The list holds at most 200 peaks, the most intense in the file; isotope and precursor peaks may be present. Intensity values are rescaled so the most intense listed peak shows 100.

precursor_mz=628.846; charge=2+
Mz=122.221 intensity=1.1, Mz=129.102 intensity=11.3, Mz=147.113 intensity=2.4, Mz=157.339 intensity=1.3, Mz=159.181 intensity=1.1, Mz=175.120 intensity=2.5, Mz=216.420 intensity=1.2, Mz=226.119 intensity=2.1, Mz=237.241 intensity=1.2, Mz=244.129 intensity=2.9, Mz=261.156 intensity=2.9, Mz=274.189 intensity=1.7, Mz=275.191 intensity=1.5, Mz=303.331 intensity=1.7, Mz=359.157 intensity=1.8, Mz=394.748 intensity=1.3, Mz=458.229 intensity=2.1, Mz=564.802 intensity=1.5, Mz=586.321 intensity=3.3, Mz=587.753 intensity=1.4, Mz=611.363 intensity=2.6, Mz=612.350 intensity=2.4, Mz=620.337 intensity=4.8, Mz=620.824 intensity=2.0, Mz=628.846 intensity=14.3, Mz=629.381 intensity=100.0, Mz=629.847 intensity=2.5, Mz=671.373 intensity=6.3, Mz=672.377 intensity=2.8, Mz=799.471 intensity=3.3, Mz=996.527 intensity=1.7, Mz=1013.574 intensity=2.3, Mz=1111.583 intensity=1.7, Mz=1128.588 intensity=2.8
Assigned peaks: 147.11 -> y1, 261.16 -> y2, 671.37 -> y6, 799.47 -> y7, 1013.57 -> y9, 1128.59 -> y10, 564.80 -> y10^2, 244.13 -> b2, 359.16 -> b3, 458.23 -> b4, 586.32 -> b5, 996.53 -> b9, 129.10 -> y1-H2O, 1111.58 -> y10-NH3, 226.12 -> b2-H2O, 620.34 -> p-NH3^2, 628.85 -> p^2, 672.38 -> y6 13C
Proposed peptide: KDDVKPELANK
Match confidence: 99%
Next best: nothing close
Modifications: none
Intensity explained: 36%
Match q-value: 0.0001
Order taken from the database: P6-A9

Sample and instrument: Enzyme used for proteolysis: trypsin. Precursors were fragmented using HCD.